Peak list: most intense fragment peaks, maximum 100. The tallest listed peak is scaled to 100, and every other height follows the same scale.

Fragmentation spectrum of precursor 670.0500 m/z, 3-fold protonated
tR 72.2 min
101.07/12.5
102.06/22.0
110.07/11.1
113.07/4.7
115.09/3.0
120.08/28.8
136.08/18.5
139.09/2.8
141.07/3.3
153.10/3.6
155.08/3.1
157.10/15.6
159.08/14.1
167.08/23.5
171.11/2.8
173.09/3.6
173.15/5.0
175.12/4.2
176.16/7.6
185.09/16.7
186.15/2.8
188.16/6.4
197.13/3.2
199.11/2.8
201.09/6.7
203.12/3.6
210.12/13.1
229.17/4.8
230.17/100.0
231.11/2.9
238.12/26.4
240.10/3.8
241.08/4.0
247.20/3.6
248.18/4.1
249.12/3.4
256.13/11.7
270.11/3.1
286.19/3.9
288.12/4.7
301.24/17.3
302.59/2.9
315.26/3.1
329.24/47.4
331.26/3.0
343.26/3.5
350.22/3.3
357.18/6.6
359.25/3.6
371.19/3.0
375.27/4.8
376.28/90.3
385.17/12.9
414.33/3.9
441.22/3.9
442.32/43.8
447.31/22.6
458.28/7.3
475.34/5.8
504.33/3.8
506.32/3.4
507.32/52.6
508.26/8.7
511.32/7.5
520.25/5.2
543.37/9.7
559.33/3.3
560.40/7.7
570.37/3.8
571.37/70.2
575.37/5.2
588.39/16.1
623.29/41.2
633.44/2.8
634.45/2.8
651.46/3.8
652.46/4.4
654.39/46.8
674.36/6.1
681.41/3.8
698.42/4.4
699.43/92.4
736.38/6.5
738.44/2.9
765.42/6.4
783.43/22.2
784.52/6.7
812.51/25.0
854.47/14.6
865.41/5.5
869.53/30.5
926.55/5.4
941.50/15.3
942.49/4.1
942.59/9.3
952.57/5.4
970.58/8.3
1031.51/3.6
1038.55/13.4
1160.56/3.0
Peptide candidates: {"(tmt)-VIEQLGTPSAEFMK(tmt)": "99%"}
Chemical formula: C85[13C]8H152N18[15N]2O26S
Calculated mass: 2007.1116 Da
Precursor error: +8.2 ppm
Intensity explained: 74%
Bond coverage: 13 of 13
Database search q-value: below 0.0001
Source protein: Mitogen-activated protein kinase 9 (Mapk9, Q9WTU6)
Location: 237-250
Taxon: Mus musculus
Measured neutral mass: 2007.128 Da
Fragment assignments: y1 at 376.28 | y2 at 507.32 | y3 at 654.39 | y4 at 783.43 | y5 at 854.47 | y6 at 941.50 | y7 at 1038.55 | b1 at 329.24 | b2 at 442.32 | b3 at 571.37 | b4 at 699.43 | b5 at 812.51 | b6 at 869.53 | b7 at 970.58 | y1-NH3 at 359.25 | y4-H2O at 765.42 | b4-H2O at 681.41 | b7-H2O at 952.57 | a1 at 301.24 | a2 at 414.33 | a3 at 543.37 | a5 at 784.52 | a7 at 942.59 | internal GT-H2O at 141.07 | internal PS-CO at 157.10 | internal GT at 159.08 | internal PS-H2O at 167.08 | internal LG at 171.11 | internal AE-CO at 173.09 | internal PS at 185.09 | internal TP at 199.11 | internal AE at 201.09 | internal GTP-H2O at 238.12 | internal GTP at 256.13 | internal SAE-H2O at 270.11 | internal SAE at 288.12 | internal TPSA at 357.18 | internal IEQ at 371.19 | internal PSAE at 385.17 | immonium Q at 101.07 | immonium E at 102.06 | immonium F at 120.08 | tag ion at 230.17

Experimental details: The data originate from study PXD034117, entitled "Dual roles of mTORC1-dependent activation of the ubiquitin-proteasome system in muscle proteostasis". This one is from Mus musculus. The sample: material: skeletal muscle. Digestion enzyme: trypsin. Acquired on Q Exactive HF.